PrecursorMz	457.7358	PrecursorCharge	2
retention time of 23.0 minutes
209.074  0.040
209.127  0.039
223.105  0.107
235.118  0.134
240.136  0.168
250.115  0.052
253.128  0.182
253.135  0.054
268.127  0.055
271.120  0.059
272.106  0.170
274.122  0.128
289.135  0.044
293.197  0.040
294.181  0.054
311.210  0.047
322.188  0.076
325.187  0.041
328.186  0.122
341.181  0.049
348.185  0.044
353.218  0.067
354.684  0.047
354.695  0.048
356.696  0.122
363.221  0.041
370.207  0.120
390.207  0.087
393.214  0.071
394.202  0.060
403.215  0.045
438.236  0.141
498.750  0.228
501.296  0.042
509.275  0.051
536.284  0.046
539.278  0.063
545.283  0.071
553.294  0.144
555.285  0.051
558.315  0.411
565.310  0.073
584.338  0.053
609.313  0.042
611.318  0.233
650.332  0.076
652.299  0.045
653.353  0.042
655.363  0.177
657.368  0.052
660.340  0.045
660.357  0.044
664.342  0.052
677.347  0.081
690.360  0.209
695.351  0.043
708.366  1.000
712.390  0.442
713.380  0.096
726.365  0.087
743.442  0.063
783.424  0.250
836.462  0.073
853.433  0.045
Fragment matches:
322.188	y2+
558.315	y4+
655.363	y5+
328.186	y5++
712.390	y6+
356.696	y6++
783.424	y7+
695.351	y6-NH3+
348.185	y6-NH3++
325.187	internal AGPV
Shortlist: {"MAGPVHFR": 0.98}
Modified residues: none
Elemental formula: C41H63N13O9S
Error: -2.4 ppm
Source protein: Microsomal dipeptidase (CCNA_02832, A0A0H3CAT8)
Position in protein: 186-193
Protein's organism: Caulobacter vibrioides
Residues whose order the peaks leave open: V5-H6, F7-R8

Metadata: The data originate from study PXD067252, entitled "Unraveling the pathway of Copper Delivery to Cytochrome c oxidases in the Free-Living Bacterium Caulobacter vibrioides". The material is from Caulobacter vibrioides NA1000. Sample conditions: strain: NA1000; material: whole cells. Protease: trypsin. Measurements were performed with timsTOF Pro as the instrument.